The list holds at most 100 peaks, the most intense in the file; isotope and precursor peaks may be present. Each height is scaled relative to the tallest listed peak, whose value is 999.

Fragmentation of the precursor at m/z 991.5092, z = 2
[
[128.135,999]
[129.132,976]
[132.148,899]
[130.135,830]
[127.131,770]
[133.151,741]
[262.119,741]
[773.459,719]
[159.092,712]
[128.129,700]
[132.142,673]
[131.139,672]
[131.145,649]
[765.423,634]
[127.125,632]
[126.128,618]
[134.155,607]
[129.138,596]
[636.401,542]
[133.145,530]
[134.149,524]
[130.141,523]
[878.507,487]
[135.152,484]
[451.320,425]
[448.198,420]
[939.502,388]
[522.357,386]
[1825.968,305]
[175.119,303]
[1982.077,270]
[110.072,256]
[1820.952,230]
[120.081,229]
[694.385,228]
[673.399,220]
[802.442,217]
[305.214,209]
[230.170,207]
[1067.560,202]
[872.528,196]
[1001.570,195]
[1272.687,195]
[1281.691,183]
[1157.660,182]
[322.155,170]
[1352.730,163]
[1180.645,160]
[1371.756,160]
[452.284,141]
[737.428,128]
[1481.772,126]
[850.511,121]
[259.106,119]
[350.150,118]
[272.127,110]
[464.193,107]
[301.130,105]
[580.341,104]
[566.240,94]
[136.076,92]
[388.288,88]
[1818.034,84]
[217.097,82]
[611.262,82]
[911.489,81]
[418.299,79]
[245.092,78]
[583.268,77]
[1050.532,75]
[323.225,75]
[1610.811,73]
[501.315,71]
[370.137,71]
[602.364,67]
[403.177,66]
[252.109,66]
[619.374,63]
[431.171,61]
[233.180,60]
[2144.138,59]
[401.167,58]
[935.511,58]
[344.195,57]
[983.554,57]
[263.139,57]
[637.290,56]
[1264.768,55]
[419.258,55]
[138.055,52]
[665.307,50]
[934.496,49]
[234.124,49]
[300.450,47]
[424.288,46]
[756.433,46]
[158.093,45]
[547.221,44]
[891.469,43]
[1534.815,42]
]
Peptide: FNWYVDGVEVHNAK[TMTpro]
Certainty: 99%
Calculated monoisotopic mass: 1981.0019 Da
Mass error: +1.0 ppm
Explained intensity: 74%
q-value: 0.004
Observed mass: 1981.004 Da
Residues the ladder does not order: F1-N2, G7-V8
Labelled peaks:
| m/z | ion |
|---|---|
| 128.135 | reporter |
| 129.132 | reporter |
| 132.148 | reporter |
| 130.135 | reporter |
| 127.131 | reporter |
| 133.151 | reporter |
| 262.119 | b2 |
| 773.459 | y4 |
| 159.092 | W immonium |
| 128.129 | reporter |
| 132.142 | reporter |
| 131.139 | reporter |
| 131.145 | reporter |
| 127.125 | reporter |
| 126.128 | reporter |
| 134.155 | reporter |
| 129.138 | reporter |
| 636.401 | y3 |
| 133.145 | reporter |
| 134.149 | reporter |
| 130.141 | reporter |
| 135.152 | reporter |
| 451.320 | y1 |
| 448.198 | b3 |
| 522.357 | y2 |
| 110.072 | H immonium |
| 120.081 | F immonium |
| 305.214 | tag ion |
| 872.528 | y5 |
| 1001.570 | y6 |
| 1272.687 | y9 |
| 1157.660 | y8 |
| 322.155 | int WY-28 |
| 1371.756 | y10 |
| 350.150 | int WY |
| 272.127 | int VDG |
| 464.193 | int NWY |
| 301.130 | int NW |
| 136.076 | Y immonium |
| 611.262 | b4 |
| 245.092 | b2-17 |
| 583.268 | a4 |
| 252.109 | int HN |
| 619.374 | y3-17 |
| 431.171 | b3-17 |
| 401.167 | int DGVE |
| 983.554 | y6-18 |
| 263.139 | int YV |
| 234.124 | a2 |
| 756.433 | y4-17 |
| 1534.815 | y11 |

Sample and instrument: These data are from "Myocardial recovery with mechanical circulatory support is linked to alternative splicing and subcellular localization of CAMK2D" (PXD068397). Organism: Homo sapiens. For digestion, trypsin was used. Note that the instrument was Q Exactive HF-X. Fragment peaks have been charge-reduced to 1+ wherever their charge could be determined.